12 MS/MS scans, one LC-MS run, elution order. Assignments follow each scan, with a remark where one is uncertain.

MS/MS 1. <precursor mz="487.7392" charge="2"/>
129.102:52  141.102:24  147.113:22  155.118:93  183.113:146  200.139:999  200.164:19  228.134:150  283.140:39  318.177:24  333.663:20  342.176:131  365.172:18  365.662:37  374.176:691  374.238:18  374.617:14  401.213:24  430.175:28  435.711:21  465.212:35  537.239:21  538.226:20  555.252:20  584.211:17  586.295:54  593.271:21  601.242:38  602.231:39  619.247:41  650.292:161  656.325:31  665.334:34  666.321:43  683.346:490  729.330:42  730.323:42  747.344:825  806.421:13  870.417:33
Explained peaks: 129.102: y1-H2O+ | 147.113: y1+ | 200.139: a2+ | 228.134: b2+ | 283.140: int(PGQ) | 318.177: y3+ | 342.176: y7-CH4SO++ | 365.662: y7-NH3++ | 374.176: y7++ | 401.213: y4-CH4SO+ | 430.175: int(PGQM[Oxidation]) | 465.212: y4+ | 586.295: y6-CH4SO+ | 593.271: y5+ | 601.242: int(PGQM[Oxidation]GN) | 650.292: y6+ | 683.346: y7-CH4SO+ | 730.323: y7-NH3+ | 747.344: y7+
Interpretation: NLPGQM[Oxidation]GNK (confidence 0.99)
Chemical formula: C39H67N13O14S
Precursor error: -1.3 ppm
Observed mass: 973.464 Da

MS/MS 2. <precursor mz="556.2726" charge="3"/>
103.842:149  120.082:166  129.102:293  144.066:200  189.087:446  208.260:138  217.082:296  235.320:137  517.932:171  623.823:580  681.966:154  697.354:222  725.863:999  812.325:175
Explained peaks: 120.082: Imm-F | 189.087: a2+ | 217.082: b2+ | 517.932: y14+++ | 623.823: y11++ | 697.354: y12++ | 725.863: y13++
Interpretation: DTGFTDQAKGEVKDR (confidence 0.60)
Observed mass: 1665.796 Da

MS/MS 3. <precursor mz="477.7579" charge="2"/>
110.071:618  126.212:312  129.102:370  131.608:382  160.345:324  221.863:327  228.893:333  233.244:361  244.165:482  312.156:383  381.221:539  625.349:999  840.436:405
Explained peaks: 110.071: Imm-H | 129.102: y1-H2O+ | 244.165: y2+ | 312.156: b3-H2O+ | 381.221: y3+ | 625.349: y5+
Interpretation: ESIMIHPK (confidence 0.90)
Chemical formula: C42H71N11O12S
Precursor error: +0.8 ppm
Observed mass: 953.501 Da

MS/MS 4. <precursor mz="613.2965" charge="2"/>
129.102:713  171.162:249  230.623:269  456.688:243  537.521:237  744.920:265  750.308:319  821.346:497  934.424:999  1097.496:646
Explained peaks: 750.308: y6+ | 821.346: y7+ | 934.424: y8+ | 1097.496: y9+
Interpretation: KYLAMDEAER (confidence 0.90)
Chemical formula: C52H84N14O18S
Precursor error: -2.0 ppm
Observed mass: 1224.578 Da

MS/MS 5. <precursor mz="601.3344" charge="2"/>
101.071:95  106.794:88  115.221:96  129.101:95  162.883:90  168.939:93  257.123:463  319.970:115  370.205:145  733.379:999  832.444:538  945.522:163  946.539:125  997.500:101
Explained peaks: 101.071: a2+ | 257.123: b3+ | 370.205: b4+ | 733.379: y7+ | 832.444: y8+ | 945.522: y9+
Interpretation: AGQLVGTTVAER (confidence 0.90)
Chemical formula: C50H88N16O18
Precursor error: +6.6 ppm
Observed mass: 1200.654 Da

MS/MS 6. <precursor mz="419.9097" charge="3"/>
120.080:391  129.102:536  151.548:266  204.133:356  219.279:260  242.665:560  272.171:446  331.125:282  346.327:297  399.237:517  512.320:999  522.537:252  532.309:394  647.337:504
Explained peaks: 129.102: y1-H2O+ | 204.133: y2+ | 331.125: int(DSGA) | 399.237: b3+ | 512.320: b4+ | 532.309: y6+ | 647.337: y7+
Interpretation: LREIVDSGAIGK (confidence 0.90)
Chemical formula: C54H96N16O18
Precursor error: -1.3 ppm
Observed mass: 1256.707 Da

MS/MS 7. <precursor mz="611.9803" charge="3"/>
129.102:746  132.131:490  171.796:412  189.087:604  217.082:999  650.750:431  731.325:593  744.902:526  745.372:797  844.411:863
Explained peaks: 129.102: y1-H2O+ | 189.087: a2+ | 217.082: b2+ | 731.325: b7+ | 744.902: y13++ | 844.411: b8+
Interpretation: SEEAKGEIVNMKLEEK (confidence 0.90)
Chemical formula: C77H132N20O29S
Precursor error: +0.0 ppm
Observed mass: 1832.919 Da

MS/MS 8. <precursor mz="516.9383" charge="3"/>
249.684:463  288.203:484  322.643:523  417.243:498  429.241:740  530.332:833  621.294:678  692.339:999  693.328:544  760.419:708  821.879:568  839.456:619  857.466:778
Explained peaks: 288.203: y2+ | 417.243: y3+ | 429.241: y7++ | 530.332: y4+ | 621.294: b6+ | 692.339: b7+ | 760.419: y6+ | 839.456: y7-H2O+ | 857.466: y7+
Interpretation: KGNTYGAPTEIEIR (confidence 0.90)
Chemical formula: C67H109N19O23
Precursor error: -0.8 ppm
Observed mass: 1547.793 Da

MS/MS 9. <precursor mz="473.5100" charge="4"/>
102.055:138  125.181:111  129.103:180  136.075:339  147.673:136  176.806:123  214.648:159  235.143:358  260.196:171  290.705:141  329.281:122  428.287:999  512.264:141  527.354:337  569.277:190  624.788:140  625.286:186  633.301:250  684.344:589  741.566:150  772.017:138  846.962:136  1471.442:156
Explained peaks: 102.055: Imm-E | 129.103: y1-H2O+ | 136.075: Imm-Y | 214.648: y4++ | 260.196: y2+ | 428.287: y4+ | 527.354: y5+ | 624.788: b10-NH3++ | 625.286: b10-NH3++ iso1 | 633.301: b10++
Interpretation: ARM[Oxidation]QDKYLNEVVPALK (confidence 0.90)
Chemical formula: C83H139N23O25S
Precursor error: +4.0 ppm
Observed mass: 1890.011 Da

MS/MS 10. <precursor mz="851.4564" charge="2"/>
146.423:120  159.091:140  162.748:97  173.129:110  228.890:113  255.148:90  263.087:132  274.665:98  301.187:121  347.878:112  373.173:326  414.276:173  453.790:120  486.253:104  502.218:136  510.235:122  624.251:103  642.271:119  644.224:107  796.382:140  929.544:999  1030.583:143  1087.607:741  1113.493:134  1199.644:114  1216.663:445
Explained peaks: 173.129: a2+ | 301.187: y3+ | 373.173: b4+ | 414.276: y4+ | 486.253: b5+ | 929.544: y9+ | 1030.583: y10+ | 1087.607: y11+ | 1199.644: y12-NH3+ | 1216.663: y12+
Interpretation: LSGDLEGTPGFTIIGPK (confidence 0.90)
Chemical formula: C77H124N18O25
Precursor error: -0.1 ppm
Observed mass: 1700.898 Da

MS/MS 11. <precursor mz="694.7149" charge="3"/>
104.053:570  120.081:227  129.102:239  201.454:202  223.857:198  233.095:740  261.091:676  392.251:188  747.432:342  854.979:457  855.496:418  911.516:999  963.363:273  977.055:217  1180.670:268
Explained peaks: 104.053: Imm-M | 129.102: y1-H2O+ | 233.095: a2+ | 261.091: b2+ | 747.432: y13++ | 854.979: y15++ | 911.516: y16++ | 1180.670: y10+
Interpretation: MELSQLTVHEINGLIEKK (confidence 0.60)
Observed mass: 2081.123 Da

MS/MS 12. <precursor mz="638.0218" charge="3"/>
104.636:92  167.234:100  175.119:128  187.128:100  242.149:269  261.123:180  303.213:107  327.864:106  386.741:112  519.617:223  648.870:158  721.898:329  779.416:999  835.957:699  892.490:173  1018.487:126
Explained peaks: 175.119: y1+ | 242.149: b3+ | 303.213: y2+ | 386.741: y6++ | 648.870: y11-NH3++ | 721.898: y12++ | 779.416: y13++ | 835.957: y14++ | 892.490: y15++
Interpretation: GAILDEEALIDALREKR (confidence 0.90)
Chemical formula: C82H142N24O28
Precursor error: +0.5 ppm
Observed mass: 1911.044 Da

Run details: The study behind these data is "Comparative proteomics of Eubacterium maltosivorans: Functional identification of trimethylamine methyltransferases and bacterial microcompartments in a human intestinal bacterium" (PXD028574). The sample analysed here came from Eubacterium maltosivorans. Conditions of this sample: material: cells; medium: basal medium with 2.5 g/L peptone and 2.5 g/L yeast extract; treatment: carnitine; dose: 20 mM; time: late exponential phase. The enzyme used for digestion was trypsin. Instrument: Orbitrap Exploris 480; fragmentation: HCD.